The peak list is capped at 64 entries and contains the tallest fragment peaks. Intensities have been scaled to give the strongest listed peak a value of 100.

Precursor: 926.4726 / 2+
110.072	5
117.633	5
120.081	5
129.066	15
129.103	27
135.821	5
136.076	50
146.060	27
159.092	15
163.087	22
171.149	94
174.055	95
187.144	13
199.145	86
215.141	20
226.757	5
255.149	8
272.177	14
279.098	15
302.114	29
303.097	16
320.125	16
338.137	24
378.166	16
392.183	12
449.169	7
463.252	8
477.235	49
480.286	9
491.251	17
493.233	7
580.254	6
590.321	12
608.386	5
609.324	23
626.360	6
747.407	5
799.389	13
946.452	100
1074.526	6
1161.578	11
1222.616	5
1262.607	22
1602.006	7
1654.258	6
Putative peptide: VVYDITSKPPATIEW(+3.99)E (confidence 0.90)
Modified residues: oxidation to kynurenine on W15 | Formula: C85H130N18O28 | Monoisotopic mass: 1850.9302 Da | Intensity explained: 65% | Bonds covered: 8 of 15 | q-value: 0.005 | Measured neutral mass: 1850.931 Da | Order taken from the database: Y3-D4, P9-T12, I13-E14, W15-E16
Annotated peaks: 136.076 = Imm-Y; 159.092 = Imm-W; 171.149 = a2; 187.144 = int(IT-CO); 199.145 = b2; 215.141 = int(IT); 279.098 = int(YD); 320.125 = y2-H2O; 338.137 = y2; 378.166 = int(VYD); 392.183 = int(YDI); 449.169 = y3-H2O; 477.235 = b4; 491.251 = int(VYDI); 493.233 = int(YDIT); 580.254 = y4; 590.321 = b5; 609.324 = int(PPATIE); 946.452 = y8; 1074.526 = y9; 1161.578 = y10; 1262.607 = y11

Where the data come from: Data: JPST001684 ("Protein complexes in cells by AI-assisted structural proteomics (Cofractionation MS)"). This sample is of Bacillus subtilis subsp. subtilis str. 168 origin. The sample: strain: 168. Digestion enzyme: trypsin. Recorded on Q Exactive.